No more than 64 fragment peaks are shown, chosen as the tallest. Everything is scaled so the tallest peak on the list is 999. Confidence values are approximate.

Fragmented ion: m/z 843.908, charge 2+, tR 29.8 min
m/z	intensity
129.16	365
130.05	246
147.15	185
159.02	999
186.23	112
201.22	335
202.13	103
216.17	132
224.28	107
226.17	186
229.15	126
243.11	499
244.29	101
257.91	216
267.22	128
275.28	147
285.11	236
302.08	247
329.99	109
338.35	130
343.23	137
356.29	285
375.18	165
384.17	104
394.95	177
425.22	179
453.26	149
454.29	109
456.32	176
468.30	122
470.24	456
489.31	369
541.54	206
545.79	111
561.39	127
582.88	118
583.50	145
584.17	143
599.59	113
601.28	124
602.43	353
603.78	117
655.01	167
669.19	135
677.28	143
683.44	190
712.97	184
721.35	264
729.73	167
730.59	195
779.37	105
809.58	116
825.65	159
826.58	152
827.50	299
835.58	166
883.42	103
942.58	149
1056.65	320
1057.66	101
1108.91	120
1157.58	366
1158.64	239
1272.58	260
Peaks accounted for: {"147.15": "y1", "275.28": "y2", "541.54": "y4", "1056.65": "y9", "1157.58": "y10", "1272.58": "y11", "779.37": "y13++", "229.15": "b2", "129.16": "y1-H2O", "201.22": "a2", "159.02": "immonium W", "1057.66": "y9 isotope", "1158.64": "y10 isotope"}
Candidates, best first:
* EVWDTSSNNLHEKK - confident, 99%
Modifications: none; Chemical formula: C72H111N21O26; Backbone bonds with an ion: 8 of 13; Protein: Leucine-rich repeat-containing protein (NU08_4541, A0A444VS38); Location: 1856-1869; Observed mass: 1685.801 Da

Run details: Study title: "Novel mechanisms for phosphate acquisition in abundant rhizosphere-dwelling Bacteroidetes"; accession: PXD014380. Biological source: Flavobacterium sp. 316. The study asks how rhizosphere Flavobacterium acquire phosphorus. The model strain Flavobacterium johnsoniae DSM2064 was grown in triplicate cultures in minimal medium with replete or deplete phosphate, and proteins were analysed by label-free shotgun proteomics. Recorded for this sample: strain: DSM2064 (UW101); treatment: phosphate replete; dose: 1.4 mM KH2PO4; medium: Minimal A medium with glucose. Digested with trypsin. Spectra from Orbitrap Fusion ETD. The fragment scans are low resolution (about ±0.5 m/z).